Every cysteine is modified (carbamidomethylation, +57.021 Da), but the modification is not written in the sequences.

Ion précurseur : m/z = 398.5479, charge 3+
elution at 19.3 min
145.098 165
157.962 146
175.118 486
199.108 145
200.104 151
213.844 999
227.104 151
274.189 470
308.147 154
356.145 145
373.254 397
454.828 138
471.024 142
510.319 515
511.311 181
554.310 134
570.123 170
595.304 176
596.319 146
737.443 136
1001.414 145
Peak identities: 175.118 [y(1)]; 274.189 [y(2)]; 373.254 [y(3)]; 510.319 [y(4)]; 737.443 [y(6)]; 227.104 [b(2)]; 356.145 [b(3)]; 199.108 [a(2)]
Candidate peptides:
1. PEETQVHVVR (prob. 99%)
Mods: none
Elemental formula: C51H84N16O17
Calculated monoisotopic mass: 1192.6200 Da
Intensity explained: 46%
Cleavages seen: 7 of 9
Species: Mycobacterium tuberculosis
Observed mass: 1192.622 Da
Residues whose order the peaks leave open: P1-E2, Q5-V6

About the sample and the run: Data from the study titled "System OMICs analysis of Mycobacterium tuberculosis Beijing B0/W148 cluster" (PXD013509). Sample from Mycobacterium tuberculosis. The peptides come from proteins digested with trypsin. Instrument = Q Exactive.